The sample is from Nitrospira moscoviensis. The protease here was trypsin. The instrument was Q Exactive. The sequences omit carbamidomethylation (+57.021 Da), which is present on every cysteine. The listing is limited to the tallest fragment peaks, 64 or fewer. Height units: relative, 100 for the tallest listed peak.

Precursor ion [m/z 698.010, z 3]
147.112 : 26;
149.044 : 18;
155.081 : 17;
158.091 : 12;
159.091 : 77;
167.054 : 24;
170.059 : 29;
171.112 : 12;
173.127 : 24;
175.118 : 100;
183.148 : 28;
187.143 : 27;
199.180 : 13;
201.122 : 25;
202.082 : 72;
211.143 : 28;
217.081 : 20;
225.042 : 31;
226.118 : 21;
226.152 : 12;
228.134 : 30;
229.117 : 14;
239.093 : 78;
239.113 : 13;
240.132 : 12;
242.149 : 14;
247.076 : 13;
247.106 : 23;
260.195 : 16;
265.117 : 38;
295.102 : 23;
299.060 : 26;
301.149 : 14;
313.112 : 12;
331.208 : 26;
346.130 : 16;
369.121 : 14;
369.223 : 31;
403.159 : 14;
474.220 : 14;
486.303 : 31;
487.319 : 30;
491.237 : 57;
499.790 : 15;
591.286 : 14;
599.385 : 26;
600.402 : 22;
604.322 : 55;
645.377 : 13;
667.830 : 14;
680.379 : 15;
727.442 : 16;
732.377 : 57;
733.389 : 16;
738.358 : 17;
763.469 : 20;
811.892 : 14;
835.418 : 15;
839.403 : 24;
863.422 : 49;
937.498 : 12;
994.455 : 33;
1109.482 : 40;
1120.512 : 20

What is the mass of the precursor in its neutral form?
2091.008 Da = 3 × (m/z − 1.00728).

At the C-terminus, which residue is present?
R (arginine).

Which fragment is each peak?
175.118: y1 +R
331.208: y3 +GV
491.237: y4 +C
604.322: y5 +L
732.377: y6 +Q
863.422: y7 +M
994.455: y8 +M
1109.482: y9 +D
202.082: b2 +SN
301.149: b3 +V
158.091: y1-NH3
242.149: AGL internal

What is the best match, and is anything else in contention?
{"SNVQAGLSLLDMMQLCGVR": "90%"}

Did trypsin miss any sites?
No site was missed.